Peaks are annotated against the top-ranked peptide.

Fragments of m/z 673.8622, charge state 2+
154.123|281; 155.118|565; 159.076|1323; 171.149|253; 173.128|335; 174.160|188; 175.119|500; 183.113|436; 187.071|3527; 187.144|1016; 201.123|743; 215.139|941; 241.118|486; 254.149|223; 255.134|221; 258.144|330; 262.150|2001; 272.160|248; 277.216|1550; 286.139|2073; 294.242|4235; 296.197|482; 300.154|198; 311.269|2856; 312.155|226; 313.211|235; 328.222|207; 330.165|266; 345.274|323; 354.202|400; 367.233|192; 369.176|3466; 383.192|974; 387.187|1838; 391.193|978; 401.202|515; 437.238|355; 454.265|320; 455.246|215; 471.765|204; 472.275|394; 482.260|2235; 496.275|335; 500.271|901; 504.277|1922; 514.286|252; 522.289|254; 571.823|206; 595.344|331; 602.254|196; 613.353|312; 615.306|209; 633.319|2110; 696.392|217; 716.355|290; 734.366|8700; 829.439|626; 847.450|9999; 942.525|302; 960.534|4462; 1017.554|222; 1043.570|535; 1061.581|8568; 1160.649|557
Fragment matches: 847.450: y7 | 734.366: y6 | 1061.581: y9 | 960.534: y8 | 187.071: b2 | 369.176: b4-H2O | 482.260: b5-H2O | 633.319: y5 | 286.139: b3 | 262.150: y2 | 504.277: y4 | 387.187: b4 | 159.076: a2 | 187.144: int(TL-CO) | 391.193: y3 | 215.139: int(TL) | 500.271: b5 | 201.123: int(VT) | 829.439: y7-H2O | 1160.649: y10 | 1043.570: y9-H2O | 175.119: y1 | 183.113: int(VT-H2O) | 472.275: a5 | 173.128: int(VT-CO) | 595.344: b6-H2O | 258.144: a3 | 613.353: b6 | 942.525: y8-H2O | 716.355: y6-H2O | 330.165: int(LES) | 522.289: y9-H2O 2+ | 272.160: int(AVT) | 312.155: int(LES-H2O) | 254.149: int(AVT-H2O) | 696.392: b7-H2O | 615.306: y5-H2O | 328.222: int(TLL) | 571.823: y10-H2O 2+ | 471.765: y8-H2O 2+
Putative peptide: DAVTLLTELESR
Match confidence: confident
PTMs: none; Formula: C57H99N15O22; Mass error: +0.7 ppm; Backbone bonds with an ion: 10 of 11; Order taken from the database: D1-A2

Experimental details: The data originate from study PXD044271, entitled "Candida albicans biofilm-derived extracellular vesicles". The sample is from Candida albicans. Proteomic identification of proteins carried by extracellular vesicles isolated from 48-h biofilms of Candida albicans, used to study the vesicles' roles in caspofungin tolerance, biofilm detachment and proteolytic activity. The deposited run covers vesicles from strain SC5314. Conditions of this sample: strain: SC5314; material: biofilm-derived extracellular vesicles; medium: RPMI 1640 with HEPES; time: 48 h biofilm growth. Proteins were subjected to digestion with trypsin. Acquired on Q Exactive HF.